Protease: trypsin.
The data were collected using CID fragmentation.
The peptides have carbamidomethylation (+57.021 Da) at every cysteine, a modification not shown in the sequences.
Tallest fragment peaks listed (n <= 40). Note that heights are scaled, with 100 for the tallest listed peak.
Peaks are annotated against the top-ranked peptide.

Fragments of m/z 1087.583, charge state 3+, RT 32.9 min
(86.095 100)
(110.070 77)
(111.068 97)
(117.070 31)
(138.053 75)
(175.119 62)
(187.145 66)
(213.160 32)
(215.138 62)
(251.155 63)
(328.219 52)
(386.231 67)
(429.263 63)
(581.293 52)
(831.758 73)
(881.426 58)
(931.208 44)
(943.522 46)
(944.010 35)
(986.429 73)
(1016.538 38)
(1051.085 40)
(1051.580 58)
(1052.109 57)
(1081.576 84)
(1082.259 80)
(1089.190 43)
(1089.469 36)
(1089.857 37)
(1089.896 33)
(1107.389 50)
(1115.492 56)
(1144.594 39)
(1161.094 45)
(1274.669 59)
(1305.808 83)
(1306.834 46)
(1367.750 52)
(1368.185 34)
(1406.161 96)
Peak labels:
175.12 y1
581.29 y11(2+)
1274.67 y12
215.14 b2
328.22 b3
429.26 b4
1305.81 b12
943.52 b17(2+)
187.15 a2
1081.58 precursor-18(3+)
86.10 imm. L/I
110.07 imm. H
Suggested sequence: TLLTVSLTLHLLQADEHTLPIAADLMTSSR
Est. probability: 0.75
Also possible: none in contention
Precursor neutral mass: 3259.727 Da